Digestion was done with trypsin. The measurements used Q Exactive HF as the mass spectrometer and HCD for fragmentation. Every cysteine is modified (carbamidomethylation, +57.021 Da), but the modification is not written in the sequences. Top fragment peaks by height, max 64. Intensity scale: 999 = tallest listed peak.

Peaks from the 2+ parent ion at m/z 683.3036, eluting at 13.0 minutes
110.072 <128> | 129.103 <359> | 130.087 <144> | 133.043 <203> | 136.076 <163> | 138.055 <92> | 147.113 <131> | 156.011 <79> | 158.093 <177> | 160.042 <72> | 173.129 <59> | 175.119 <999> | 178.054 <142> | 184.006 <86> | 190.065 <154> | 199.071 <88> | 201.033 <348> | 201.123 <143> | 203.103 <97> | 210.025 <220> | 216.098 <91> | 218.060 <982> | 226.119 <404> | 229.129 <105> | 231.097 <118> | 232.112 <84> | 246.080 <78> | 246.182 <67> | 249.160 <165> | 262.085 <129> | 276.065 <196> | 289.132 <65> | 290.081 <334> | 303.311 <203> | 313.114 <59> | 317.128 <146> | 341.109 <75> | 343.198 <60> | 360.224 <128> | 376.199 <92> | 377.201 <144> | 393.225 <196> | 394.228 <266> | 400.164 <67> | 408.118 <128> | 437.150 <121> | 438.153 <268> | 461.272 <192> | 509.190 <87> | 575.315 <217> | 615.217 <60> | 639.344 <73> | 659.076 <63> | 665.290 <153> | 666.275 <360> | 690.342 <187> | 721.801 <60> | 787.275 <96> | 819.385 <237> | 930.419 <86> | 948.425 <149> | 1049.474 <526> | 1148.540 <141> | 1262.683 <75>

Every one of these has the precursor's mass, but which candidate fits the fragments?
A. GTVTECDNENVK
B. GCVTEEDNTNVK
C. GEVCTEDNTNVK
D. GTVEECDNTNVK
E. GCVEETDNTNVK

Candidate B: GCVTEEDNTNVK. Matched ions (b and y): 3 for A, 12 for B, 7 for C, 6 for D and 10 for E.

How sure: 99%
Interpreted peaks: 218.06 b2, 1049.47 y9, 129.10 y1-H2O, 819.39 y7, 575.32 y5, 133.04 immonium C(cam), 461.27 y4, 690.34 y6, 190.07 a2, 948.43 y8, 317.13 b3, 130.09 y1-NH3, 1148.54 y10, 147.11 y1, 360.22 y3, 930.42 y8-H2O, 246.18 y2, 400.16 b4-H2O, 289.13 a3, 343.20 y3-NH3